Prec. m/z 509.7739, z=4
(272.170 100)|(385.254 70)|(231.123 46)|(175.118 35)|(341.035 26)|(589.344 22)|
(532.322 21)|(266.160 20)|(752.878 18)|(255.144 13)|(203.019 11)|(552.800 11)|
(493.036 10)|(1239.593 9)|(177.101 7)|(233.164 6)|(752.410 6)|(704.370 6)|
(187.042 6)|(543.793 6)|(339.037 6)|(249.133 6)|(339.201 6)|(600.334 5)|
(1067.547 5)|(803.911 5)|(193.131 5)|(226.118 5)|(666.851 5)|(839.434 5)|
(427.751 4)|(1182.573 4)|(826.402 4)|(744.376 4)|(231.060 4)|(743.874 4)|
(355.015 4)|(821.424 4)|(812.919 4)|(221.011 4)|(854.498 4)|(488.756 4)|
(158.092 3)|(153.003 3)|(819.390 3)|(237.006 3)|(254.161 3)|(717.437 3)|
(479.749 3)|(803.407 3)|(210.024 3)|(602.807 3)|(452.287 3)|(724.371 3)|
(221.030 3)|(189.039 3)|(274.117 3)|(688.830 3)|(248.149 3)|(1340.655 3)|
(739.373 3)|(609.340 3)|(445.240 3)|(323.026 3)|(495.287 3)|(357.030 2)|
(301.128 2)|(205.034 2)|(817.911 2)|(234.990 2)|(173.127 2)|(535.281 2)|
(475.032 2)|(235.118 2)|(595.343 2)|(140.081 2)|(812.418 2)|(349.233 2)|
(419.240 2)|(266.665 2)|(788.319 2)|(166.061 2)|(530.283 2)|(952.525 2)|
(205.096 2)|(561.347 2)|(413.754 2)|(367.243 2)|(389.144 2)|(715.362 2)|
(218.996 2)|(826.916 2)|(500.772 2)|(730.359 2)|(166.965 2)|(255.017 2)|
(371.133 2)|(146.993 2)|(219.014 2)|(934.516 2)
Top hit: KHPQLLHYSIDDGFLPR
Chance of being right: 0.99
Could also be: none close
Modifications: none | Formula: C94H142N26O25 | Calculated monoisotopic mass: 2035.0639 Da | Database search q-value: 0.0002 | Measured neutral mass: 2035.066 Da | Stretches of unproven order: K1-H2, P3-L6, Y8-S9
Fragment annotation:
y1-NH3: 158.092
y1: 175.118
int GF-CO: 177.101
y3^2: 193.131
int GF: 205.096
int PQ: 226.118
int DD: 231.060
int HP: 235.118
b2-H2O: 248.149
b2-NH3: 249.133
y2-H2O: 254.161
y2-NH3: 255.144
b2: 266.160
y4^2: 266.665
y2: 272.170
int HY: 301.128
int PQL: 339.201
y3-H2O: 367.243
y3: 385.254
b7-NH3^2: 419.240
b7^2: 427.751
int PQLL: 452.287
b8-NH3^2: 500.772
y4: 532.322
b9-H2O^2: 543.793
b9^2: 552.800
y5: 589.344
b10-H2O^2: 600.334
b10^2: 609.340
b11^2: 666.851
y6: 704.370
b12-H2O^2: 715.362
b6: 717.437
b12^2: 724.371
b13-H2O^2: 743.874
b13-H2O^2+i: 744.376
int PQLLHY: 752.410
b13^2: 752.878
y7: 819.390
b7: 854.498
y10: 1182.573

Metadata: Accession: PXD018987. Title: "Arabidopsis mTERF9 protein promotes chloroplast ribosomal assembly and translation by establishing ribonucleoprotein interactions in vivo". The sample derives from Arabidopsis thaliana. The protein sample was treated with trypsin for digestion. The instrument in this experiment was Q Exactive.